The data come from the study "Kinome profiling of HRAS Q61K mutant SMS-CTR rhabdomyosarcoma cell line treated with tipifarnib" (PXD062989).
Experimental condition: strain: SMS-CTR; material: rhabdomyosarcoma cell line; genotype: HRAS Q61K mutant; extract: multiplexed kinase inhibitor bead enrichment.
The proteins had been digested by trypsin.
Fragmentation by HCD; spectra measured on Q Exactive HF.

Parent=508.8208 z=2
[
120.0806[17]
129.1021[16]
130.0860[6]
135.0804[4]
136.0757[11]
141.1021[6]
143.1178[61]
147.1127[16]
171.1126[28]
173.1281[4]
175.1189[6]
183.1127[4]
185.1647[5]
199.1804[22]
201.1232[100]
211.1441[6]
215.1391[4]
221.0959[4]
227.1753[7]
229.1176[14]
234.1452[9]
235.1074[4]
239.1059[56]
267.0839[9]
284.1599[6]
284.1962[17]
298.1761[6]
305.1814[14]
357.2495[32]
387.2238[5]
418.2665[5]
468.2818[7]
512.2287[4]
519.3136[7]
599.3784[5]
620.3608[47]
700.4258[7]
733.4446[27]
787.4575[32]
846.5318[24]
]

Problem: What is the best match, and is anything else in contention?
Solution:
1. GILITTIASK 0.99

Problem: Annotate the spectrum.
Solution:
- y1, 147.1127
- y2, 234.1452
- y3, 305.1814
- y4, 418.2665
- y5, 519.3136
- y6, 620.3608
- y7, 733.4446
- y8, 846.5318
- b2, 171.1126
- b3, 284.1962
- b6, 599.3784
- y1-H2O, 129.1021
- y1-NH3, 130.0860
- a2, 143.1178
- int. TTIA, 387.2238

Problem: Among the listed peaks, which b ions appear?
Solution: b2, b3 and b6.

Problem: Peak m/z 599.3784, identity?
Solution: The signal at m/z 599.3784 is annotated b6: the first 6 residues (GILITT), charge 1+.

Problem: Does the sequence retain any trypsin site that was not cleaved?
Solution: No missed cleavages.

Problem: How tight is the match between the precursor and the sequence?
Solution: We calculate m/z 508.8211, so the error is -0.7 ppm.